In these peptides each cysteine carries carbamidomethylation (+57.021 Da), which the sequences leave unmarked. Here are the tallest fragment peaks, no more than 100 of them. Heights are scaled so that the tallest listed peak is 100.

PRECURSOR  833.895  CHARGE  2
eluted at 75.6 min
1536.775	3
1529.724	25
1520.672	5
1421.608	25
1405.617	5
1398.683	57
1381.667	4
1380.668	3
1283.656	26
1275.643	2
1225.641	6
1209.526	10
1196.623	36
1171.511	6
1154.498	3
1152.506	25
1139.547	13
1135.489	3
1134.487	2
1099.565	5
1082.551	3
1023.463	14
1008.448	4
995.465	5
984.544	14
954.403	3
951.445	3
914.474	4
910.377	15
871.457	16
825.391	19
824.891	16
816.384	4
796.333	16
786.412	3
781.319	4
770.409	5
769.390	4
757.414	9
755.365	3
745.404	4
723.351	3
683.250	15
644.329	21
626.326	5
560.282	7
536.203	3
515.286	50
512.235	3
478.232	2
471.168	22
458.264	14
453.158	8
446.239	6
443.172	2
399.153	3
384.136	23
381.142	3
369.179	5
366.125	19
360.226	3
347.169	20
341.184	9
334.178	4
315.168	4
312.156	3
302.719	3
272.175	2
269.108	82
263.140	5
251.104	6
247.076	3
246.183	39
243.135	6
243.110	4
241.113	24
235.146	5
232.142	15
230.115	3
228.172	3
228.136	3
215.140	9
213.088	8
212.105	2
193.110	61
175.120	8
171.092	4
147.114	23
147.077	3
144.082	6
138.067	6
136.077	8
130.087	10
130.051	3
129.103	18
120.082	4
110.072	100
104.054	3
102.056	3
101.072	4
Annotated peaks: 102.056: Imm-E | 104.054: Imm-M | 110.072: Imm-H | 129.103: y1-H2O | 130.087: y1-NH3 | 147.114: y1 | 213.088: internal-PD | 215.140: internal-IE-CO | 228.136: internal-IN | 228.172: y2-H2O | 241.113: a2 | 243.135: internal-IE | 246.183: y2 | 247.076: internal-MD | 269.108: b2 | 312.156: internal-PDV | 366.125: b3-H2O | 369.179: internal-GPDV | 384.136: b3 | 399.153: internal-EGPD | 443.172: a4 | 453.158: b4-H2O | 458.264: y4 | 471.168: b4 | 512.235: b9²⁺ | 515.286: y5 | 644.329: y6 | 683.250: b6 | 757.414: y7 | 796.333: b7 | 824.891: precursor-H2O²⁺ | 825.391: precursor-H2O²⁺ iso1 | 871.457: y8 | 910.377: b8 | 984.544: y9 | 995.465: a9 | 1023.463: b9 | 1082.551: y10-NH3 | 1099.565: y10 | 1134.487: b10-H2O | 1135.489: b10-NH3 | 1152.506: b10 | 1196.623: y11 | 1209.526: b11 | 1283.656: y12 | 1380.668: y13-H2O | 1381.667: y13-NH3 | 1398.683: y13 | 1421.608: b13 | 1520.672: b14 | 1529.724: y14
Best hit: HMDSPDINIEGPDVK (0.99)
Mods: none | Formula: C70H111N19O26S | Calculated mass: 1665.7668 Da | Intensity explained: 74% | Bonds covered: 13 of 14 | Source protein: Neuroblast differentiation-associated protein AHNAK (AHNAK, Q09666) | Position in protein: 4957-4971

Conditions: Sample: Homo sapiens. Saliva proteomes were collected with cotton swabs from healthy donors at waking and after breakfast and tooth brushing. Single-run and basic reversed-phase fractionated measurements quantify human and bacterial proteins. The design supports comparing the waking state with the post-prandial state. Sample details: material: saliva; clinical group: healthy; fraction: 2. Fragmented using HCD.